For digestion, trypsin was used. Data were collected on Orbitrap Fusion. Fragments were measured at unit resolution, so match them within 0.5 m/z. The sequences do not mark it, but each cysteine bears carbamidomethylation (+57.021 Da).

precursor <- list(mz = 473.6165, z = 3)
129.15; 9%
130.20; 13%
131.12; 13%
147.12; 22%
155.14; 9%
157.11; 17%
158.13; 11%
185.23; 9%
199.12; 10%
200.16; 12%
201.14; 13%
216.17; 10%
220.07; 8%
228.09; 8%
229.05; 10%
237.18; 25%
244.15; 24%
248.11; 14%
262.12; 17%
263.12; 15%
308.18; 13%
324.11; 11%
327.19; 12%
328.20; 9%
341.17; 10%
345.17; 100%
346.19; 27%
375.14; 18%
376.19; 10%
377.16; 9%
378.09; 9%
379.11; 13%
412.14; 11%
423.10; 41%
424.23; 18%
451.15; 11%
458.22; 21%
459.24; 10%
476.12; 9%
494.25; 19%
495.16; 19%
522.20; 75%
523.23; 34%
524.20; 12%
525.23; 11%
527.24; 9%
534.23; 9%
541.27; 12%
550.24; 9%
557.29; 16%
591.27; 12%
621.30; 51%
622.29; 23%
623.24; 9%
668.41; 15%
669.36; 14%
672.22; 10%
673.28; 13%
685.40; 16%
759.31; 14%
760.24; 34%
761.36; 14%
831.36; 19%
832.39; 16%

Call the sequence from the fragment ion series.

The precursor at m/z 473.6165, charge 3+, has a neutral mass of 1417.828 Da.

Starting from water plus a proton (19.018), the y series reads from the C-terminus:
y1 147.12: +128.10 = K/Q
y2 248.11: +100.99 = T
y3 345.17: +97.06 = P
y4 458.22: +113.05 = L/I
y5 557.29: +99.07 = V
y6 685.40: +128.11 = K/Q
The whole peptide (MH+) lies 733.43 above the last y ion, matching a stretch that the mass alone does not identify

From a start of one proton (1.007), the b ions read from the N-terminal end:
b2 237.18: +236.17 = a gap that fits H + V (order open)
b3 308.18: +71.00 = A
b4 423.10: +114.92 = D
b5 522.20: +99.10 = V
b6 621.30: +99.10 = V

Joining the ladders at b 621.30 and y 685.40: 113.14 = L/I

Result: [gap 236.17]ADVVL(K/Q)VLPT(K/Q), incomplete where a mass is shown. L stands for leucine or isoleucine, which have the same mass.

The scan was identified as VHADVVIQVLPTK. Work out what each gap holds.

VH accounts for the 236.17 gap (calc. 236.127).
Calculated mass 1417.829 Da; observed 1417.828 Da.

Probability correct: 0.99
Matched peaks: y1 +K at 147.12, y2 +T at 248.11, y3 +P at 345.17, y4 +L at 458.22, y5 +V at 557.29, y6 +Q at 685.40, b2 +VH at 237.18, b3 +A at 308.18, b4 +D at 423.10, b5 +V at 522.20, b6 +V at 621.30, y3-18 at 327.19, a5 at 494.25, b5 isotope at 523.23, b6 isotope at 622.29